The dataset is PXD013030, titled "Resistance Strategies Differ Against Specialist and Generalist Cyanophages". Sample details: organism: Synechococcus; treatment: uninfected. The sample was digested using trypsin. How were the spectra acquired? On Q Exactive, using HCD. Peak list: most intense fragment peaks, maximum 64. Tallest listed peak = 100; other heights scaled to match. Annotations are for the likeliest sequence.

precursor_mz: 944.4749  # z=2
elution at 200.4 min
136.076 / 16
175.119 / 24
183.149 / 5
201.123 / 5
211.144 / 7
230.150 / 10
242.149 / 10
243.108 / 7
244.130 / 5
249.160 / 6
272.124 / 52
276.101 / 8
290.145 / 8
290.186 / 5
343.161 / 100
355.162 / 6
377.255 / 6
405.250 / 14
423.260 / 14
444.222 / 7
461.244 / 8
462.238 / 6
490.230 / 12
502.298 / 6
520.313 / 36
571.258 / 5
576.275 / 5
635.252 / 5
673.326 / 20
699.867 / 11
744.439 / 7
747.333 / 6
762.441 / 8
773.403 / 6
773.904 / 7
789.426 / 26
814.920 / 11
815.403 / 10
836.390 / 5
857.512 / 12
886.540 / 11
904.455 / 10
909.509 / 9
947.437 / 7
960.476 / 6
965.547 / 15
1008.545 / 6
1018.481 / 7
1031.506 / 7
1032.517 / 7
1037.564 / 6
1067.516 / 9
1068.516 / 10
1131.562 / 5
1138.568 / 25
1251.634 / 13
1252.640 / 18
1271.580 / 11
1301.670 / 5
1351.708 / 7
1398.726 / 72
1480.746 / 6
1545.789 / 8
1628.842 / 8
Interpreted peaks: 762.441 (y8) | 909.509 (y9 +F) | 1037.564 (y10 +Q) | 1301.670 (y12 +YT) | 1398.726 (y13 +P) | 699.867 (y13^2+) | 1545.789 (y14 +F) | 773.403 (y14^2+) | 272.124 (b2 +(cam)-VD) | 343.161 (b3 +A) | 490.230 (b4 +F) | 244.130 (a2) | 462.238 (a4) | 136.076 (immonium Y) | 773.904 (y14^2+ M+1)
Call: (cam)-VDAFPYTQFGSITGSLK
Probability correct: 0.35